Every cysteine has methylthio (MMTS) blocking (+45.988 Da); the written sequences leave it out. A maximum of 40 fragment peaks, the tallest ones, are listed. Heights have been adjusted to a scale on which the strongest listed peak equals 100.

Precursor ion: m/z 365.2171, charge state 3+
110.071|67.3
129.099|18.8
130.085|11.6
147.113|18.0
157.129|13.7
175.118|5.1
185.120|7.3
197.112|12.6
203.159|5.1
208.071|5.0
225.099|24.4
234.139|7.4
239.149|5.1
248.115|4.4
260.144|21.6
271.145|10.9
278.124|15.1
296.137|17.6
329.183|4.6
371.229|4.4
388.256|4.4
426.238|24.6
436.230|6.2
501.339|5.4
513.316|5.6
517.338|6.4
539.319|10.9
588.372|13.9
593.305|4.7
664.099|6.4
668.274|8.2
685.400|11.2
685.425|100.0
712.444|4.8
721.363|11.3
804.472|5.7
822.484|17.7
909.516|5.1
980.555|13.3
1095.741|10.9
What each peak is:
y1 +K: 147.11
y3 +QI: 388.26
y4 +L: 501.34
y5 +S: 588.37
y6 +P: 685.43
y7 +H: 822.48
y8 +S: 909.52
y9 +A: 980.56
b6: 593.31
y1-NH3: 130.09
y3-NH3: 371.23
y7-H2O: 804.47
internal SH: 225.10
internal ASH-H2O: 278.12
internal ASH: 296.14
internal SLQ: 329.18
internal PSLQ: 426.24
internal PSLQI: 539.32
Imm-H: 110.07
Likeliest peptide: LASHPSLQIK [confident]
Mods: none | Formula: C49H84N14O14 | Calculated monoisotopic mass: 1092.6291 Da | Error: +0.3 ppm | Matched intensity: 66% | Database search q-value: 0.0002

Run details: The sample was taken from Acipenser baerii. The protein sample was treated with trypsin for digestion. The instrument in this experiment was Orbitrap Exploris 480.